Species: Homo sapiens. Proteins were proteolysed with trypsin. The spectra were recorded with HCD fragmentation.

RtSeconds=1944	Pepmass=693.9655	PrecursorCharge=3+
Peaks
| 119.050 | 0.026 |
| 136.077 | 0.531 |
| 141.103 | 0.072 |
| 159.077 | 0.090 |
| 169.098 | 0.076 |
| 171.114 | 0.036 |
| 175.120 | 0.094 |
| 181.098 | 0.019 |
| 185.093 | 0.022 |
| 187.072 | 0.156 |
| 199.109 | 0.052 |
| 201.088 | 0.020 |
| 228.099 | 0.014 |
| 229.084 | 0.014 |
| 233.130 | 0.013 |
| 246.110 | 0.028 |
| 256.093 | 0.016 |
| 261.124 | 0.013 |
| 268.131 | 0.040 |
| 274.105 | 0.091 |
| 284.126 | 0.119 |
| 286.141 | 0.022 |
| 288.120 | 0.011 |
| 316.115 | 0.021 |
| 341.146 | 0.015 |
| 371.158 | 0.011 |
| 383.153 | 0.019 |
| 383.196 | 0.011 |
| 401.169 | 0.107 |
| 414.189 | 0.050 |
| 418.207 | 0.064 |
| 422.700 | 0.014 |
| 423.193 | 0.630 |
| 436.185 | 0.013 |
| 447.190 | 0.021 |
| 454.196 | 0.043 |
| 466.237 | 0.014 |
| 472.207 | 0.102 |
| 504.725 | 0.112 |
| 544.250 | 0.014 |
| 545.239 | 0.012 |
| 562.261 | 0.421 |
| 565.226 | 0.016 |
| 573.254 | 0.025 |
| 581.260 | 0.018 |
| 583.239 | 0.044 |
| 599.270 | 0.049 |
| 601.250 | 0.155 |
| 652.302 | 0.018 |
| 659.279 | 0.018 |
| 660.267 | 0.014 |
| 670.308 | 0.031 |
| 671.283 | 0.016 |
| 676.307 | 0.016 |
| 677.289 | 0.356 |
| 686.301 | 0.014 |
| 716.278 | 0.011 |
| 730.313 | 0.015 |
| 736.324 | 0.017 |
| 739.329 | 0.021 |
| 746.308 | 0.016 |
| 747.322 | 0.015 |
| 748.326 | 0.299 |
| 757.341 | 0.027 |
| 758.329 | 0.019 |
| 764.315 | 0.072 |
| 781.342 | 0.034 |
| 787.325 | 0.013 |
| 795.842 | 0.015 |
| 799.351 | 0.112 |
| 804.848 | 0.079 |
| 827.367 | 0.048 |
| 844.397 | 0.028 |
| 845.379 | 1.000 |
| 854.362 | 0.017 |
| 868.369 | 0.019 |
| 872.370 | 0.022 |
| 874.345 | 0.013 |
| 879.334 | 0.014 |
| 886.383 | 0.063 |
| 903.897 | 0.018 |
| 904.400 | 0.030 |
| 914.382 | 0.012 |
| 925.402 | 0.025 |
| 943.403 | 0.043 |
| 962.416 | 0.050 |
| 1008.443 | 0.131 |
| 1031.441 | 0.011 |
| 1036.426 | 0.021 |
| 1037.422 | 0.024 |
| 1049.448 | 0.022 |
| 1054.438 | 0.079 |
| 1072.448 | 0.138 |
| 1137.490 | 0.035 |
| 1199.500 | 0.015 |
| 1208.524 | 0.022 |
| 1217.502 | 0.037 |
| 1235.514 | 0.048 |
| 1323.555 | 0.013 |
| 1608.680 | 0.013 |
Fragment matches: 175.12 = y1, 181.10 = y3²⁺, 418.21 = y4, 562.26 = y6, 677.29 = y7, 748.33 = y8, 845.38 = y9, 423.19 = y9²⁺, 1008.44 = y10, 504.73 = y10²⁺, 1137.49 = y11, 1208.52 = y12, 1323.56 = y13, 1608.68 = y16, 804.85 = y16²⁺, 903.90 = y18²⁺, 187.07 = b2, 274.11 = b3, 371.16 = b4, 472.21 = b5, 757.34 = b8, 872.37 = b9, 943.40 = b10, 1072.45 = b11, 1235.51 = b12, 544.25 = y6-H2O, 545.24 = y6-NH3, 659.28 = y7-H2O, 660.27 = y7-NH3, 730.31 = y8-H2O, 827.37 = y9-H2O, 414.19 = y9-H2O²⁺, 795.84 = y16-H2O²⁺, 256.09 = b3-H2O, 454.20 = b5-H2O, 739.33 = b8-H2O, 854.36 = b9-H2O, 925.40 = b10-H2O, 1054.44 = b11-H2O, 1217.50 = b12-H2O, 159.08 = a2, 246.11 = a3, 141.10 = internal-PA-CO, 169.10 = internal-PA, 171.11 = internal-PT-CO, 185.09 = internal-SP, 199.11 = internal-PT, 201.09 = internal-AE, 233.13 = internal-YP-CO, 261.12 = internal-YP, 268.13 = internal-SPT-H2O, 284.13 = internal-PAN(+0.98), 286.14 = internal-SPT, 288.12 = internal-TDA, 316.12 = internal-DAE, 341.15 = internal-PAN(+0.98)G, 383.20 = internal-SPTP, 401.17 = internal-PSTD, 447.19 = internal-YPAN(+0.98), 599.27 = internal-PTPSTD, 601.25 = internal-PSTDAE, 136.08 = Y immonium, 904.40 = y18²⁺ iso1
Best candidate: DASPTPSTDAEYPAN(+0.98)GSGADR [98%]
PTMs: deamidation on N15 | Chemical formula: C84H126N24O38 | Calculated monoisotopic mass: 2078.8665 Da | Matched intensity: 87% | Backbone bonds with an ion: 15 of 20 | Protein: Cytoplasmic protein NCK2 (NCK2, O43639) | Location: 88-108 | Residues the ladder does not order: D1-A2, P6-T8, G16-S17, A19-D20